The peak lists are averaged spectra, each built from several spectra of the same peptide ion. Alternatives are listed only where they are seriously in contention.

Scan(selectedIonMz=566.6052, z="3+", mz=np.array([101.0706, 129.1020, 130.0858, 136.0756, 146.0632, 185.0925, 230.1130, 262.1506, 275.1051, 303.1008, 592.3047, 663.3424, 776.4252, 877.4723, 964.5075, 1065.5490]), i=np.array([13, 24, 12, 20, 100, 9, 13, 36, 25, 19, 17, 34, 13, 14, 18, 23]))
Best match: [Acetyl]-METTQTSTIASKDSR, confident, 99%
From protein: Serine transporter SdaC (sdaC, P0AAD6); Organism: Escherichia coli; Stretches of unproven order: M1-E2, T3-Q5, S11-D13, S14-R15
What each peak is: imm. Q = 101.07 | a1 = 146.06 | internal TQ = 230.11 | y2 = 262.15 | a2 = 275.11 | b2 = 303.10 | y5 = 592.30 | y6 = 663.34 | y7 = 776.43 | y8 = 877.47 | y9 = 964.51 | y10 = 1065.55

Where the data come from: The sample under study is from Escherichia coli. Fragmentation was carried out by HCD.